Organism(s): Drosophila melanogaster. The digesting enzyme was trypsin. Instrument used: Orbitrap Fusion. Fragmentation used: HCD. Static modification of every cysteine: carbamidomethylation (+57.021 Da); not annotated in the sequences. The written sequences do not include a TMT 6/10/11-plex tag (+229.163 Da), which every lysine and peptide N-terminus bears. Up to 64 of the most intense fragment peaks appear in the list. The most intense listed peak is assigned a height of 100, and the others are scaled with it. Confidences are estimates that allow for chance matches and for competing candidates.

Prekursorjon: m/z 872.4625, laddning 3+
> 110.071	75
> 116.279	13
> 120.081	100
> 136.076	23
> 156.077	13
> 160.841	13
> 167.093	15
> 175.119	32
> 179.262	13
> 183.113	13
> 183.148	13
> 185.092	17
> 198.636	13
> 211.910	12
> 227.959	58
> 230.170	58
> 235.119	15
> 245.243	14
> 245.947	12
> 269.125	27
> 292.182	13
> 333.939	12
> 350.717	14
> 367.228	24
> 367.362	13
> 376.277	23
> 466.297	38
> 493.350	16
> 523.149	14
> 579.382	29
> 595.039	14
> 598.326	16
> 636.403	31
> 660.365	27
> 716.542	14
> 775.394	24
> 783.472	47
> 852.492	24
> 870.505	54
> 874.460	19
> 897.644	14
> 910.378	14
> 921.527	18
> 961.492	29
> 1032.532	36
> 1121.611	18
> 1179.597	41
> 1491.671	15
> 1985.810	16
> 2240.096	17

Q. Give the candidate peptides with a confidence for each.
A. HVLGFSPNGGQLFASVDESGVLR
Confidence: confident

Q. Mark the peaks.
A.
120.081: Imm-F
110.071: Imm-H
230.170: cleaved tag
870.505: b_6
783.472: b_5
1179.597: y_11
466.297: b_2
1032.532: y_10
175.119: y_1
636.403: b_4
961.492: y_9
579.382: b_3
660.365: y_6
269.125: int. PNG
775.394: y_7
367.228: b_1
852.492: b_6-18
874.460: y_8
185.092: int. SP
598.326: b_10^2

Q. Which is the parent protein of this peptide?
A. RE25260p (CG2396, Q8SXT6), residues 7 to 29.

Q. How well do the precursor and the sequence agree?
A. We calculate m/z 872.4642, so the error is -1.9 ppm.

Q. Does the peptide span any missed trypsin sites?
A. It has none.